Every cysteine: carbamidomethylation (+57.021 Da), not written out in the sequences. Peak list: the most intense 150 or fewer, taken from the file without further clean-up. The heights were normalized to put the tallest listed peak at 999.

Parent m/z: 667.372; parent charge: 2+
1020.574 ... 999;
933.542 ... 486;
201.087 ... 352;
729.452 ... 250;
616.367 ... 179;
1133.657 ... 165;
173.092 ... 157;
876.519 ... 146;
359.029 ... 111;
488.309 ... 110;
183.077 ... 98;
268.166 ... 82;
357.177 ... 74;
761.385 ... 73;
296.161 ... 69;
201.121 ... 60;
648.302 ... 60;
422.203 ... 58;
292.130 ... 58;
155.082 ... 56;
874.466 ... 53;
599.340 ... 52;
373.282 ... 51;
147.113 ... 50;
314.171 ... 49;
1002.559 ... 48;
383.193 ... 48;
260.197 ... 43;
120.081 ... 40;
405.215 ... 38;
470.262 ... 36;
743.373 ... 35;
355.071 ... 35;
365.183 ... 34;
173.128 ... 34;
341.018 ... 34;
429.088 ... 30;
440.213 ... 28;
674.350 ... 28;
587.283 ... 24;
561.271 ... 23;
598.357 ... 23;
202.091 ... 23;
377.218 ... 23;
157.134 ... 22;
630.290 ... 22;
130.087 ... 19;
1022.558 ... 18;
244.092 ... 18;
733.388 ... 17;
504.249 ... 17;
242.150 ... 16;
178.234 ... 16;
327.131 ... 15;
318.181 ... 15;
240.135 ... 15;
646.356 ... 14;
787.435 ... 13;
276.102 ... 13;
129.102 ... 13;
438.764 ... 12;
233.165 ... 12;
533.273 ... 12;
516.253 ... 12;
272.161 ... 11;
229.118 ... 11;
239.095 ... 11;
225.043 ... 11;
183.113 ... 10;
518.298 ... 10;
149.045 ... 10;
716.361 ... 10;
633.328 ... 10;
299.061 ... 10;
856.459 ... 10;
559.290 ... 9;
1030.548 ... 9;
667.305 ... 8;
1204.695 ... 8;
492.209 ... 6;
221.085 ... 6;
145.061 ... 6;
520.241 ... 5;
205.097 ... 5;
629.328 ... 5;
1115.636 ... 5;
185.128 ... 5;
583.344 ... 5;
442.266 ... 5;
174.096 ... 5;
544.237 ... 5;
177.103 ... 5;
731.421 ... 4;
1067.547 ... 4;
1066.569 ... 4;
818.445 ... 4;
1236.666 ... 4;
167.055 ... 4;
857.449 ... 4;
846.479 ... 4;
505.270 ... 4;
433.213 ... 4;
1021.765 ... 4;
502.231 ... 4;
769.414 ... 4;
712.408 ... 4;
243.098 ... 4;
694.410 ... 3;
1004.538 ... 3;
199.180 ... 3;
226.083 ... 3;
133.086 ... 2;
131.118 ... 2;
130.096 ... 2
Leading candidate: EAISGFIQDLLK [high]
Chemical formula: C61H100N14O19
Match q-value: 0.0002
Protein match: Proline-, glutamic acid- and leucine-rich protein 1-like isoform X1 (LOC113497688, A0A7E5VXV9)
Protein positions: 23-34
Residues the ladder does not order: none
Marked peaks:
147.113: y1+
260.197: y2+
373.282: y3+
488.309: y4+
616.367: y5+
729.452: y6+
876.519: y7+
438.764: y7++
933.542: y8+
1020.574: y9+
1133.657: y10+
1204.695: y11+
201.087: b2+
314.171: b3+
129.102: y1-H2O+
130.087: y1-NH3+
598.357: y5-H2O+
599.340: y5-NH3+
1002.559: y9-H2O+
183.077: b2-H2O+
296.161: b3-H2O+
383.193: b4-H2O+
440.213: b5-H2O+
587.283: b6-H2O+
173.092: a2+
145.061: internal-SG
157.134: internal-AI-CO
177.103: internal-GF-CO
185.128: internal-AI
205.097: internal-GF
229.118: internal-DL
242.150: internal-IQ
244.092: internal-QD
272.161: internal-AIS
292.130: internal-SGF
318.181: internal-GFI
357.177: internal-IQD
405.215: internal-ISGF
470.262: internal-IQDL
504.249: internal-FIQD
120.081: imm. F
174.096: a2+ 13C
202.091: b2+ 13C

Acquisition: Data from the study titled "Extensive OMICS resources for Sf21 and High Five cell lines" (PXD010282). Species listed for the study: Spodoptera frugiperda and Trichoplusia ni. The proteins had been digested by trypsin. Fragment m/z values are singly charged equivalents where a charge could be assigned, and as recorded otherwise.